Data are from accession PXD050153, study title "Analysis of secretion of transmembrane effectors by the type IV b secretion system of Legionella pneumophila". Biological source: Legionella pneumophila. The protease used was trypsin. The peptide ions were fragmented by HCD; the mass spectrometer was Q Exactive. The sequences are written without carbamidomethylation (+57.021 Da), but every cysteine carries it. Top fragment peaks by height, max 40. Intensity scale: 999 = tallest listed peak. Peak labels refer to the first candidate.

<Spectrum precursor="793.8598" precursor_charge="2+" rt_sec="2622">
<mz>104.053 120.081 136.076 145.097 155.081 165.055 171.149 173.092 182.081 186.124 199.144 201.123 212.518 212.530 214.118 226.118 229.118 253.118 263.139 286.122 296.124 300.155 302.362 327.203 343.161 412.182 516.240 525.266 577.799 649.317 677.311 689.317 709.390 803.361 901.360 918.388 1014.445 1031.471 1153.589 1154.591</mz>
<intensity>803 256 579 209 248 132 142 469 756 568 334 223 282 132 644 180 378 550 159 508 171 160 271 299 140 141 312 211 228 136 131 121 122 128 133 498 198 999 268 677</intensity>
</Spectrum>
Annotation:
104.053 → imm(M)
136.076 → imm(Y)
145.097 → int(AT-28)
155.081 → int(AT-18)
173.092 → int(AT)
182.081 → y1
201.123 → a2
229.118 → b2
253.118 → y2
300.155 → b3
343.161 → int(LDN)
689.317 → b6
901.360 → b8-17
918.388 → b8
1014.445 → b9-17
1031.471 → b9
Call: VEAM[+15.9949]ELDNLMATAY [high]
Mods: oxidation on M4 | Chemical formula: C67H107N15O25S2 | Mass error: +2.9 ppm | Backbone bonds with an ion: 7 of 13 | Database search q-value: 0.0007 | Organism: Legionella pneumophila